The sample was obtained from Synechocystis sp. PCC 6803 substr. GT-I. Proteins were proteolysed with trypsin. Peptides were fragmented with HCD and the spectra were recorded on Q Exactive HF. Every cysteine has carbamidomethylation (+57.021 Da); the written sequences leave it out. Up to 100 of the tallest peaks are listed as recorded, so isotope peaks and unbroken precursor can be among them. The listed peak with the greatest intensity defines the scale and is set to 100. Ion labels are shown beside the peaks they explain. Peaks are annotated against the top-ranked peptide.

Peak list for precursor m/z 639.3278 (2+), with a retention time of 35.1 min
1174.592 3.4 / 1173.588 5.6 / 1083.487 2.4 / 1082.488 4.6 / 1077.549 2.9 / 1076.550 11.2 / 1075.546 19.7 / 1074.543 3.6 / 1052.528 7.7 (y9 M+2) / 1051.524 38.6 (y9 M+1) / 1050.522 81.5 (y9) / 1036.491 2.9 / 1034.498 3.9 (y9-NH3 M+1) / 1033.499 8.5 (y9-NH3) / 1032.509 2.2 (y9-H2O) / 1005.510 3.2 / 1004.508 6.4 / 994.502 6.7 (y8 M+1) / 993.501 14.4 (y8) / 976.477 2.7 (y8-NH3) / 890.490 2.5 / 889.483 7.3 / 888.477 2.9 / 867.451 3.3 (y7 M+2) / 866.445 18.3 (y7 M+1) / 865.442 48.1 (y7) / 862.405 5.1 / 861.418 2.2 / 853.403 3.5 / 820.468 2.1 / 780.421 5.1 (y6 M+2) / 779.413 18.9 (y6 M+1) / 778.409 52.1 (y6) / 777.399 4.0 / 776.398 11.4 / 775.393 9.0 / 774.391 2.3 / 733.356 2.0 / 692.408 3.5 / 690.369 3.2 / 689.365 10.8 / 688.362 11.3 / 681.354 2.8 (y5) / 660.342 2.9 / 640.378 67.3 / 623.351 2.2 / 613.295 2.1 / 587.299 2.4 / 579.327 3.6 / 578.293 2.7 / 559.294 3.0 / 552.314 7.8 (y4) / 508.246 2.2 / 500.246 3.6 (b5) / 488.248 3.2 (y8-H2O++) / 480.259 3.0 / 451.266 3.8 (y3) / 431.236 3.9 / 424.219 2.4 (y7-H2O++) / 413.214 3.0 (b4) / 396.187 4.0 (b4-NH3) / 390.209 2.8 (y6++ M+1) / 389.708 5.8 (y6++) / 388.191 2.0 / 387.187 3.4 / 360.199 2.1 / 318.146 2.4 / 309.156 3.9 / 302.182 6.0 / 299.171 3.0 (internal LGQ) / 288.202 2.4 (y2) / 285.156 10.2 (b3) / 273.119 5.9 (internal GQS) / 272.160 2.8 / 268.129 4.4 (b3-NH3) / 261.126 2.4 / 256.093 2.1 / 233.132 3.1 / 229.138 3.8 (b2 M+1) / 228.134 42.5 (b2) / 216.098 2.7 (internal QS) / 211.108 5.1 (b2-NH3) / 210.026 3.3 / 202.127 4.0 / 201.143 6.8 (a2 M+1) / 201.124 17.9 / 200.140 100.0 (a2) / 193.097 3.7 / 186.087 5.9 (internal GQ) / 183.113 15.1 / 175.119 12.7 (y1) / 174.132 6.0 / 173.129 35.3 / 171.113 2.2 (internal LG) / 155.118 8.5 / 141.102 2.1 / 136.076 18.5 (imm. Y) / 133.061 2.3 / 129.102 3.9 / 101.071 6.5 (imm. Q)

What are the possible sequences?
NLGQSPETYLR - very strong, 99%
Probably co-isolated: TVADLSPSEISR, 2+, precursor 637.83. Ions: 201.124 b2, 272.160 b3, 387.187 b4, 688.362 y6, 775.393 y7, 888.477 y8, 1074.543 y10